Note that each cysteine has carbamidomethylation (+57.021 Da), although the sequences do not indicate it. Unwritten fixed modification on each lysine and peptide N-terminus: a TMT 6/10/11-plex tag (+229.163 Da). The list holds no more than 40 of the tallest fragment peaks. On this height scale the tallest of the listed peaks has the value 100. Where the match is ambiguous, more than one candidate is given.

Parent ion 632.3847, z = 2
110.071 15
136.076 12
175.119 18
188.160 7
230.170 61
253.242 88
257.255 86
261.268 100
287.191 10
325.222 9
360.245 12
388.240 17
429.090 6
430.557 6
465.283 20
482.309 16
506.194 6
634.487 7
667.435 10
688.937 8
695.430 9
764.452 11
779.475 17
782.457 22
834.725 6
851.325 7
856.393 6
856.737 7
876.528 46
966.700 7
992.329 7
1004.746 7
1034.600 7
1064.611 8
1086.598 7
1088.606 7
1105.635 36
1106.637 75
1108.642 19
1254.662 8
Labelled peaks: 175.119 = y1 | 230.170 = tag ion | 287.191 = b1 | 360.245 = a2 | 388.240 = b2 | 465.283 = y4-NH3 | 482.309 = y4 | 667.435 = a5 | 695.430 = b5 | 764.452 = b6-H2O | 779.475 = y7 | 782.457 = b6 | 876.528 = y8
Leading candidate: GTPPISPPLR 99%
Molecular formula: C55[13C]4H99N14[15N]O15; Calculated mass: 1262.7550 Da; Precursor error: -0.1 ppm; Share of listed intensity explained: 32%; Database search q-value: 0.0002; Measured neutral mass: 1262.755 Da; Order not fixed by the main ion series: P4-I5, P7-L9

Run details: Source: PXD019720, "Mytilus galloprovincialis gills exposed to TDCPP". Source species: Mytilus galloprovincialis. The sample: run type: fraction series; material: gills; mixed conditions: control, solvent control (acetone) and TDCPP 10 µg/L at 7 and 28 days; extract: high pH reversed-phase peptide fraction; fraction: fraction 6. Protease for the digest: trypsin. The spectra were recorded on LTQ Orbitrap Elite.